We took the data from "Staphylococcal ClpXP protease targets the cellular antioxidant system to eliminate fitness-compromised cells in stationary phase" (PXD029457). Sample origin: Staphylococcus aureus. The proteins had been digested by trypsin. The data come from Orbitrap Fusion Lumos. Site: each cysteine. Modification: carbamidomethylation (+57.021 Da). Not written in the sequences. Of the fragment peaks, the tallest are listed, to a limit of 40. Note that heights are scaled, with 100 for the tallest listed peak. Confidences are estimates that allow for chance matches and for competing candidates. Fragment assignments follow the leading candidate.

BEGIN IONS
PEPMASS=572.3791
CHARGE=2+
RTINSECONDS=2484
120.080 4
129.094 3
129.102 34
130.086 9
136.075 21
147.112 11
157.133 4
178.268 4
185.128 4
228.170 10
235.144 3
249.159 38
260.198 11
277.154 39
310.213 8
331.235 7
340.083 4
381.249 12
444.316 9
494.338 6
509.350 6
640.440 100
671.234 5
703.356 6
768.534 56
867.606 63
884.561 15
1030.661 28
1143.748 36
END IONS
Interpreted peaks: 147.112 (y1 +K) | 260.198 (y2 +L) | 331.235 (y3 +A) | 444.316 (y4 +L) | 640.440 (y6 +PV) | 768.534 (y7 +K) | 867.606 (y8 +V) | 1030.661 (y9 +Y) | 277.154 (b2 +LY) | 884.561 (b8) | 129.102 (y1-18) | 130.086 (y1-17) | 249.159 (a2) | 1143.748 (parent) | 157.133 (int. LA-28) | 185.128 (int. LA) | 228.170 (int. VK) | 310.213 (int. PVL) | 381.249 (int. PVLA) | 136.075 (Y immonium)
Candidate: LYVKPVLALK (high, 99%)
PTMs: none
Chemical formula: C57H98N12O12
Calculated mass: 1142.7427 Da
Error: +0.8 ppm
Matched intensity: 93%
Bonds covered: 8 of 9
From protein: Phosphoribosylformylglycinamidine cyclo-ligase (purM, P67721)
Protein positions: 224-233
Measured neutral mass: 1142.744 Da
Order taken from the database: P5-V6